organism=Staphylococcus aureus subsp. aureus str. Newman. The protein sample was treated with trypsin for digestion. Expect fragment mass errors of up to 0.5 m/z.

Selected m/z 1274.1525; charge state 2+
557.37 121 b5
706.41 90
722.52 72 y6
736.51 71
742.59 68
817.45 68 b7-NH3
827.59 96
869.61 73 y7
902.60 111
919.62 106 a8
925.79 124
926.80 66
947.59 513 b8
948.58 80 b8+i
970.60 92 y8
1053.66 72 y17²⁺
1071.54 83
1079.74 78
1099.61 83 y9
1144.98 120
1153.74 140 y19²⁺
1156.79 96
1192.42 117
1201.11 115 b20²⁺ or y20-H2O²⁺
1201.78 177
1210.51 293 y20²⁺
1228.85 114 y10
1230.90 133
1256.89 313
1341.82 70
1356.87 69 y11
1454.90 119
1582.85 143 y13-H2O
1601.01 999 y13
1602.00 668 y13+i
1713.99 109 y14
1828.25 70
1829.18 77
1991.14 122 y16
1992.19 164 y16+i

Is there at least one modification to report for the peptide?
None.

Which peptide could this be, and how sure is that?
KIAEDYNIPFKEETFTVDFLK
Est. probability: 99%

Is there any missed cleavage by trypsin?
Missed sites: 2, after K1 and K11.

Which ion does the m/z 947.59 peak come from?
The ion b8 accounts for m/z 947.59: the first 8 residues (KIAEDYNI), charge 1+.

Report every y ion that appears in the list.
y6, y7, y8, y9, y10, y11, y13, y14, y16, y17, y19 and y20.